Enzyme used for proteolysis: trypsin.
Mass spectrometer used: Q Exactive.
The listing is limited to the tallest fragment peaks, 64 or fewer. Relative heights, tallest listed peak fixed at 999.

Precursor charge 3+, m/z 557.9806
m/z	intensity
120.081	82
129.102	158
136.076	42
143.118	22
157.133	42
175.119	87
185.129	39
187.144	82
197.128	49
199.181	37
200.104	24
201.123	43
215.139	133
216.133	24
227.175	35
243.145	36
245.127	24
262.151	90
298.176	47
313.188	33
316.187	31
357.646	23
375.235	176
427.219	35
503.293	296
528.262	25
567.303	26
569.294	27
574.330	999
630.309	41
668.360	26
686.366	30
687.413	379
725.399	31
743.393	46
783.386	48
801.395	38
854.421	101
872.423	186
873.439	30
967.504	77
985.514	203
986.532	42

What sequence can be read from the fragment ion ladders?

The precursor, m/z 557.9806 with charge state 3+, has neutral mass 1670.920 Da.

With water plus a proton (19.018) as the starting point, the y ladder from the C-terminus reads:
y1 175.119: +156.101 = R
y2 262.151: +87.032 = S
y3 375.235: +113.084 = L/I
y4 503.293: +128.058 = Q
y5 574.330: +71.037 = A
y6 687.413: +113.083 = L/I
Last y ion to MH+: 984.51 = an open gap

b series | from N-terminus | start H+ (1.007):
b(n) 686.366: +685.359 = an open gap
b(n) 801.395: +115.029 = D
b(n) 872.423: +71.028 = A
b(n) 985.514: +113.091 = L/I

Putting the steps together: <685.359>DALLAQLSR. This is not a full sequence. Each L may be isoleucine.

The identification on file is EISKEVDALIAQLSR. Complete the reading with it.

Gap 685.359 -> EISKEV (685.365)
Total: 1670.920 Da calculated, 1670.920 Da from the precursor.

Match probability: 99%
Peaks accounted for: 574.330 = y5; 687.413 = y6; 503.293 = y4; 985.514 = b9; 872.423 = b8; 375.235 = y3; 215.139 = a2; 854.421 = b8-H2O; 262.151 = y2; 175.119 = y1; 967.504 = b9-H2O; 783.386 = b7-H2O; 201.123 = IS internal; 157.133 = AL-CO internal; 185.129 = AL internal; 801.395 = b7; 199.181 = LI-CO internal; 243.145 = y4-H2O²⁺; 227.175 = LI internal; 313.188 = IAQ internal; 686.366 = b6; 569.294 = b5-H2O; 668.360 = b6-H2O; 200.104 = AQ internal; 245.127 = y2-NH3; 216.133 = SK internal